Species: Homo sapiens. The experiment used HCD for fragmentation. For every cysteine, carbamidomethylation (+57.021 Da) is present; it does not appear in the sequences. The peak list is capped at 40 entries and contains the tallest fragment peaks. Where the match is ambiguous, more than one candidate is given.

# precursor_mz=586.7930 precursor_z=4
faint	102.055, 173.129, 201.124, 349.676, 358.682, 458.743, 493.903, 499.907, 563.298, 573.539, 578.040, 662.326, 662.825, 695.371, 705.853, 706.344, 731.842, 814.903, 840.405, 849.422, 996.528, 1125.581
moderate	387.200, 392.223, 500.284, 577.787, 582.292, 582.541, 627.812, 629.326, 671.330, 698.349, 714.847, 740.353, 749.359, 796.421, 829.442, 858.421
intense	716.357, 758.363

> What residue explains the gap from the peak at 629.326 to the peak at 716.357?
Gap of 87.031 observed, consistent with residue mass 87.032 for serine (S).

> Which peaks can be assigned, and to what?
695.371	y5
796.421	y6 +T
996.528	y8 +SI
1125.581	y9 +E
563.298	y9^2
627.812	y10^2 +E
671.330	y11^2 +S
714.847	y12^2 +S
758.363	y13^2 +S
814.903	y14^2 +L
858.421	y15^2 +S
387.200	b3 +RET
500.284	b4 +I
629.326	b5 +E
716.357	b6 +S
358.682	b6^2
829.442	b7 +L
458.743	b8^2 +S
662.326	y11-H2O^2
749.359	y13-H2O^2
849.422	y15-H2O^2
698.349	b6-H2O
349.676	b6-H2O^2
582.292	precursor-H2O^4
582.541	precursor-NH3^4
173.129	int. SL-CO
201.124	int. SL
102.055	Imm-E
662.825	y11-H2O^2 isotope

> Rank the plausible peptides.
RETIESLSSSEESITEYKQK, probability 0.99

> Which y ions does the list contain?
y5, y6, y8, y9, y10, y11, y12, y13, y14 and y15.

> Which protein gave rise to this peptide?
Beta-casein (CSN2, P05814), residues 16 to 35.

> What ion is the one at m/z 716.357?
The ion at m/z 716.357 is b6, corresponding to the first 6 residues (RETIES), charge 1+.

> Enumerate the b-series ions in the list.
b3, b4, b5, b6, b7 and b8.